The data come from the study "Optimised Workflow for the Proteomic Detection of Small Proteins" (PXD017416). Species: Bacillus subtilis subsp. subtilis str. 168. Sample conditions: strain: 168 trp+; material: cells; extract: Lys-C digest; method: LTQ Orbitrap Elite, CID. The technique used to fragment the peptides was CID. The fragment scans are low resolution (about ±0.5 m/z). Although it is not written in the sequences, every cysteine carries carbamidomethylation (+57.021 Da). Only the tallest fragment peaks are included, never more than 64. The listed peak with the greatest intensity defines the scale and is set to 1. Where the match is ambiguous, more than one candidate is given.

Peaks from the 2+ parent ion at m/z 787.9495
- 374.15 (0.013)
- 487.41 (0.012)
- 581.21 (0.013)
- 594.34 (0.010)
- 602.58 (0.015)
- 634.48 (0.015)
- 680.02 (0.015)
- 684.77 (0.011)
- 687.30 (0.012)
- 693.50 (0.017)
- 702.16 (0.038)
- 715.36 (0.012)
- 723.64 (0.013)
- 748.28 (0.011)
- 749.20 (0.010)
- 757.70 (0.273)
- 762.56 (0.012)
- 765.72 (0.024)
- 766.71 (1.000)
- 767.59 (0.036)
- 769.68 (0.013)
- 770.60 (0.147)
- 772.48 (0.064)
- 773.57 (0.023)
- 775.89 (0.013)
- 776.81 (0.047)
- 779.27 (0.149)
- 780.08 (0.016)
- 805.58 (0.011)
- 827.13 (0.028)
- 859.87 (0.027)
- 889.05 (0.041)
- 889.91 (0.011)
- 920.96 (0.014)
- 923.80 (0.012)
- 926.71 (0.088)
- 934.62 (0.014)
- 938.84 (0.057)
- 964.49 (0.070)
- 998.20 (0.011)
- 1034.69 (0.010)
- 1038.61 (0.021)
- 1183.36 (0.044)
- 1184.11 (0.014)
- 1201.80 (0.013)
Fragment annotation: 770.60 is b6; 779.27 is p-H2O^2
Possible identities: {"ELERLEK[Carbamyl]FLGGIK": "35%", "none of these": "65%"}
Precursor neutral mass: 1573.884 Da